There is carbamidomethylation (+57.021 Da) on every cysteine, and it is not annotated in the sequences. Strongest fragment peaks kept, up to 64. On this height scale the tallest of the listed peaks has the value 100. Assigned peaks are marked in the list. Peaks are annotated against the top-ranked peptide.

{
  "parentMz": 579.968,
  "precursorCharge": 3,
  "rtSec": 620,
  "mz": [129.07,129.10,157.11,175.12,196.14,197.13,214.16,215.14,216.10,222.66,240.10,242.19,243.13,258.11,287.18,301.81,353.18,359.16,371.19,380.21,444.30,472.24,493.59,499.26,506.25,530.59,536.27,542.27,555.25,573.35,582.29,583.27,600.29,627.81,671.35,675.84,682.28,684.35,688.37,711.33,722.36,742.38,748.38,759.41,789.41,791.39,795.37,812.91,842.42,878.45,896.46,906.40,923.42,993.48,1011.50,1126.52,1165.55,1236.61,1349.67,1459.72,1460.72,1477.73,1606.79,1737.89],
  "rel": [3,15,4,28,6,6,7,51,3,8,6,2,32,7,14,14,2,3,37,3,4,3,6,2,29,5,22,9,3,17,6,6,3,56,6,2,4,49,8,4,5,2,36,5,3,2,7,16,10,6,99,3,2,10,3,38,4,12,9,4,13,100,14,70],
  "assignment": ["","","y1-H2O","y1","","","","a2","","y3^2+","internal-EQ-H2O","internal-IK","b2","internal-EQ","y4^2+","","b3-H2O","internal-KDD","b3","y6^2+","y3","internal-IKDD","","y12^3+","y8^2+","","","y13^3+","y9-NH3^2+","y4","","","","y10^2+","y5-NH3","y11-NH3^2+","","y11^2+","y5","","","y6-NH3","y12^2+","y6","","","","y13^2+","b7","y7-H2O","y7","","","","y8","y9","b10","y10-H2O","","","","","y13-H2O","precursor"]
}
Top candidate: LEQIKDDHADEIRR - very strong, 99%
Modified residues: none
Calculated mass: 1736.8806 Da
Share of listed intensity explained: 72%
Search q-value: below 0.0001

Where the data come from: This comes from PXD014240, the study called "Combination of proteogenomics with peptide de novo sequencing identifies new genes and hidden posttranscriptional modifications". The sample analysed here came from Sordaria macrospora. Sample conditions: strain: R19027 (wild type); genotype: wild type; genome: PRJNA391581; material: mycelium; time: 7 days; medium: BMM liquid medium; method: trypsin digestion, pH 8. Enzymatic digestion was performed using trypsin.